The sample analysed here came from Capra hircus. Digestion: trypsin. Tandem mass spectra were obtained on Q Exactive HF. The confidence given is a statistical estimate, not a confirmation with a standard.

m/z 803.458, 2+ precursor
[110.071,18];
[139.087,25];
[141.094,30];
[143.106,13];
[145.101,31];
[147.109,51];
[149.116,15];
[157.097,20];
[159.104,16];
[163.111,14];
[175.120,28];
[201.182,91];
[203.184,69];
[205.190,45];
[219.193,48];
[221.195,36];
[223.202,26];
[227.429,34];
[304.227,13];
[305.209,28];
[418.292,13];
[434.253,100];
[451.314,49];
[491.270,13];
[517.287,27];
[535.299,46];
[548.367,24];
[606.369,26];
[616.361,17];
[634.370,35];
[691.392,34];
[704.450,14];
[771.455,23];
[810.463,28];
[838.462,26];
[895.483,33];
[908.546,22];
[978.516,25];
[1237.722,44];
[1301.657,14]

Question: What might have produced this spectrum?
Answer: (itraq8)-ETVGFGM(ox)LK(itraq8)
Match probability: 0.99
Close rivals: nothing close

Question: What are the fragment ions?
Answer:
y1 451.31
b1 434.25
b2 535.30
b3 634.37
b4 691.39
b5 838.46
b6 895.48
y6-64 908.55
b2-18 517.29
b3-18 616.36
b7-64 978.52
a3 606.37
a5 810.46
p-64^2 771.46

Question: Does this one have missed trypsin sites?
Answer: Count: 0.

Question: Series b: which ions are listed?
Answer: b1, b2, b3, b4, b5 and b6.